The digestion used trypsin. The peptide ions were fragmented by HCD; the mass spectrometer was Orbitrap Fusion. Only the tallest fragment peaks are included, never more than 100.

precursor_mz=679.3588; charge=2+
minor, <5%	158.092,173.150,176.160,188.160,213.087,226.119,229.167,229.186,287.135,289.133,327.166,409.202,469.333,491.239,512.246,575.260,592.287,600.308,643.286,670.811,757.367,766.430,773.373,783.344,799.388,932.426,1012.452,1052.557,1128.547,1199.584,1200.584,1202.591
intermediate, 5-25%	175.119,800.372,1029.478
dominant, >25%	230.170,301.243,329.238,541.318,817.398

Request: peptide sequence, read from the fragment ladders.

The precursor is at m/z 679.3588, its charge is 2+, and its neutral mass is 1356.703 Da.

y ladder, starting at 19.018 for water plus a proton, read from the C-terminus:
y1 175.119: +156.101 = R
y? 491.239: +316.120 = a gap (residues unknown)
y? 592.287: +101.048 = T
y? 817.398: +225.111 = a gap that fits P + Q (order open)
y? 932.426: +115.028 = D
y? 1029.478: +97.052 = P
Subtracting the last y ion from MH+: 328.23 = V with the terminal +229.16

For the b series, read from the N-terminus and start from a proton (1.007):
b1 329.238: +328.231 = V with the terminal +229.16
b3 541.318: +212.080 = a gap that fits D + P (order open)
b5 766.430: +225.112 = a gap that fits P + Q (order open)
b? 1052.557: +286.127 = a gap (residues unknown)
Beyond the last b ion, up to the whole peptide (MH+, less water): 287.14 = a gap that fits M + R, or T + W (order open)

Joining the ladders at b 1052.557 and y 491.239: 185.08 = a gap that fits A + N, or G + Q (order open)
Joining the ladders at b 1052.557 and y 175.119: 131.04 = M

Sequence with mass gaps: (tmt)-VPD[225.112]T[185.08]MR.

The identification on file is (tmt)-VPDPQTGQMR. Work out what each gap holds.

PQ accounts for the 225.112 gap (calc. 225.111).
GQ accounts for the 185.08 gap (calc. 185.080).
Calculated mass 1356.702 Da; observed 1356.703 Da.

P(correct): 99%
Fragment matches: 158.09: y(1)-NH3, 175.12: y(1), 213.09: int(PD), 226.12: int(PQ), 230.17: intact tag, 287.14: int(QTG), 289.13: y(2)-NH3, 301.24: a(1), 327.17: int(PQT), 329.24: b(1), 409.20: y(7)^2, 491.24: y(4), 512.25: int(PQTGQ), 541.32: b(3), 575.26: y(5)-NH3, 592.29: y(5), 643.29: int(PQTGQM), 766.43: b(5), 799.39: y(7)-H2O, 800.37: y(7)-NH3, 817.40: y(7), 932.43: y(8), 1012.45: y(9)-NH3, 1029.48: y(9), 1052.56: b(8)